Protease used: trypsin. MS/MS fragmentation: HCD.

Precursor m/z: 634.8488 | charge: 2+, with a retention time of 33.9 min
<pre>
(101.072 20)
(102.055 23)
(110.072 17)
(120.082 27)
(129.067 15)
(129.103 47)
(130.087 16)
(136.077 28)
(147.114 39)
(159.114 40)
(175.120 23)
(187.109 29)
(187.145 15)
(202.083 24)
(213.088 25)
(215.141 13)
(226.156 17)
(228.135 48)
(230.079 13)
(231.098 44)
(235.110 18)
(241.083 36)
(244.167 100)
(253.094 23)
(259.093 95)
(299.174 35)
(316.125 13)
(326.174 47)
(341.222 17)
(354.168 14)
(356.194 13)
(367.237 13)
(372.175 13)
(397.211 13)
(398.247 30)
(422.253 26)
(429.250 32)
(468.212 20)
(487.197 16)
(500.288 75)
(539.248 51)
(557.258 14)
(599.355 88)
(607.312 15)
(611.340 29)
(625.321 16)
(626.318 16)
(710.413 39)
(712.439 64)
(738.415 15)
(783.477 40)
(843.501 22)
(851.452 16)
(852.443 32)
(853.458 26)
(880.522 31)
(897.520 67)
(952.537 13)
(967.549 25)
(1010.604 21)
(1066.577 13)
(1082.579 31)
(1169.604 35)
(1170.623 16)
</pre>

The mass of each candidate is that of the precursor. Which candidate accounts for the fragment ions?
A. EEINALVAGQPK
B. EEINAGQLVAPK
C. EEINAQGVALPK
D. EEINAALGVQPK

Result: A, EEINALVAGQPK.

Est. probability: 0.99
Fragment matches:
immonium Q	101.072
a1	102.055
int(AG)	129.067
y1-H2O	129.103
y1-NH3	130.087
y1	147.114
y2-H2O	226.156
int(IN)	228.135
a2	231.098
b2-H2O	241.083
y2	244.167
b2	259.093
int(INA)	299.174
int(LVAG)	341.222
b3-H2O	354.168
int(VAGQ)	356.194
b3	372.175
y4	429.250
b4-H2O	468.212
y5	500.288
b5-H2O	539.248
b5	557.258
y6	599.355
y7	712.439
y8	783.477
y9	897.520
y10	1010.604